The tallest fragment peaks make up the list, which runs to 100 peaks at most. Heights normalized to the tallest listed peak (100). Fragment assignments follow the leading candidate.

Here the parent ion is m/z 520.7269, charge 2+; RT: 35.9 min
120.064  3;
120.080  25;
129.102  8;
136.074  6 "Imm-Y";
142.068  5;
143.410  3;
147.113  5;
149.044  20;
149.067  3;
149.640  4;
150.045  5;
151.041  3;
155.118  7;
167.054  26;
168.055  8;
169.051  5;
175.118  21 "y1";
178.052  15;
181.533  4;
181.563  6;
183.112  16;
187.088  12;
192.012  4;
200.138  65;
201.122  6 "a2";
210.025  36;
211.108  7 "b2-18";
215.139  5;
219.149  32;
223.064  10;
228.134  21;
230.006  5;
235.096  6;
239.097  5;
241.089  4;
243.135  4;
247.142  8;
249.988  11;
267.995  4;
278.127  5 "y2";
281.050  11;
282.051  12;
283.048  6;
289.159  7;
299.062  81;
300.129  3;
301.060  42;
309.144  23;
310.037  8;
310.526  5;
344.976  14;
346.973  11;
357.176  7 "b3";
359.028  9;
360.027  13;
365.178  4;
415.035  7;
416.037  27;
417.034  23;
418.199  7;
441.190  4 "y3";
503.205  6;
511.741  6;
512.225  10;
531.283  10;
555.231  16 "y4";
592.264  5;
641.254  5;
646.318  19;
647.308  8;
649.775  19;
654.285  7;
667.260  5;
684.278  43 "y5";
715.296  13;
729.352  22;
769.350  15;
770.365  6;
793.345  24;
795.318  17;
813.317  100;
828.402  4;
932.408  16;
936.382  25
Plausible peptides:
#1 DLQENYCR: moderate
Measured neutral mass: 1039.439 Da

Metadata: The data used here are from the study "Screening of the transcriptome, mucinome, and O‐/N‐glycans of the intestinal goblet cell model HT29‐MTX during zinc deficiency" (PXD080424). The sample under study is from Homo sapiens. Digestion was done with trypsin. The fragmentation method was HCD, and the measurements were made on Orbitrap Eclipse.